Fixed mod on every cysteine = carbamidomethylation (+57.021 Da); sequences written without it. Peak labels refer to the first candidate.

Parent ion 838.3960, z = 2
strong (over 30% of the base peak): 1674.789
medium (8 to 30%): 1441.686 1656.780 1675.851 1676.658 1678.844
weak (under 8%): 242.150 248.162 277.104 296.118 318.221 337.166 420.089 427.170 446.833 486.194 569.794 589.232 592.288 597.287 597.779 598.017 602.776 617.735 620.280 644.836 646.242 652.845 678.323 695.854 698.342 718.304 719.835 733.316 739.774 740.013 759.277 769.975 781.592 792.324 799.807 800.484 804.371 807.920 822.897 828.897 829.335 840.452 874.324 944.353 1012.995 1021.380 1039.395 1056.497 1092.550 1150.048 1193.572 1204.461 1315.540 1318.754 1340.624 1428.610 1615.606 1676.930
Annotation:
248.162,y2
1056.497,y9
1193.572,y10
597.287,y10^2
1340.624,y11
1441.686,y12
620.280,b5
792.324,b7
1039.395,b9
1315.540,b11
1428.610,b12
1021.380,b9-18
592.288,a5
Proposed peptide: AYTFHGDCSYILTK [very high, 99%]
PTMs: only the fixed ones
Theoretical neutral mass: 1674.7712 Da
Backbone bonds with an ion: 8 of 13
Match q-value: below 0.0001
Precursor neutral mass: 1674.777 Da

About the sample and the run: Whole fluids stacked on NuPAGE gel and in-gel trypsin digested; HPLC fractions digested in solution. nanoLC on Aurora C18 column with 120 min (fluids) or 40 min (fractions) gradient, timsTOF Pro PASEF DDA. Protease for the digest: trypsin. These spectra were measured on timsTOF Pro.